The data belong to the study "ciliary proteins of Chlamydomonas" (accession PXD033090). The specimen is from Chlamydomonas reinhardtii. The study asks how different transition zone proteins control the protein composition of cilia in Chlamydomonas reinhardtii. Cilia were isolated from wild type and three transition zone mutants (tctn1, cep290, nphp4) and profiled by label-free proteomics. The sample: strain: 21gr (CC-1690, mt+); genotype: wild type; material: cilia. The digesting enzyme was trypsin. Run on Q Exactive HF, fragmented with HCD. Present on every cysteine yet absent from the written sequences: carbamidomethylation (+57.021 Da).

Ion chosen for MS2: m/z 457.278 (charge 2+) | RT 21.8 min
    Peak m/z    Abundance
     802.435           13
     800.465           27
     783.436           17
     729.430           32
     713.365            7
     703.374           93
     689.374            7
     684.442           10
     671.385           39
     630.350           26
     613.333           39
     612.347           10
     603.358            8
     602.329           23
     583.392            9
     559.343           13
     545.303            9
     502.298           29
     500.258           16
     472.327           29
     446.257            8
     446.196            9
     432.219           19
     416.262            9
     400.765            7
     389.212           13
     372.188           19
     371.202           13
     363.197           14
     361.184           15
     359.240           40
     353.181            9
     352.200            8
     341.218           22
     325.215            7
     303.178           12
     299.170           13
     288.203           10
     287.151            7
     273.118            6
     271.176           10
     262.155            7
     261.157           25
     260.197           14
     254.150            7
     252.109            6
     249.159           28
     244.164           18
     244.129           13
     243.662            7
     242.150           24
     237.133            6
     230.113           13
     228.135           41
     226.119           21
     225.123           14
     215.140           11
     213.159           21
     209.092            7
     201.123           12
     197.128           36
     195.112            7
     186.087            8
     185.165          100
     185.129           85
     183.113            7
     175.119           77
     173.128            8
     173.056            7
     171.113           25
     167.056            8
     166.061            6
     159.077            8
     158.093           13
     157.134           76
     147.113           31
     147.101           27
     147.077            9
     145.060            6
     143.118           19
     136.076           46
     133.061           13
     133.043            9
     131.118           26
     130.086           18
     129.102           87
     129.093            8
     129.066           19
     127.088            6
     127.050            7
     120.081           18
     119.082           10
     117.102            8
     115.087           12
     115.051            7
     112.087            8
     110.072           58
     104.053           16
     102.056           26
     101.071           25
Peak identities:
147.113  y1
261.157  y2
389.212  y3
502.298  y4
630.350  y5
729.430  y6
800.465  y7
185.129  b2
129.102  y1-H2O
130.086  y1-NH3
244.129  y2-NH3
371.202  y3-H2O
372.188  y3-NH3
613.333  y5-NH3
783.436  y7-NH3
157.134  a2
299.170  internal AVQ
341.218  internal VQL
101.071  Imm-Q
Likeliest peptide: LAVQLQNK
Probability: 0.99
PTMs: none | Elemental formula: C40H72N12O12 | Protein match: Intraflagellar transport protein 122 homolog (IFT122, H9CTG6) | Residues: 342-349 | Measured neutral mass: 912.541 Da
Probable second peptide in the scan: LVTGLAGER [z=2] - y1 175.119, b2 213.159, y3 361.184, y4 432.219, y5 545.303, y6 602.329, y7 703.374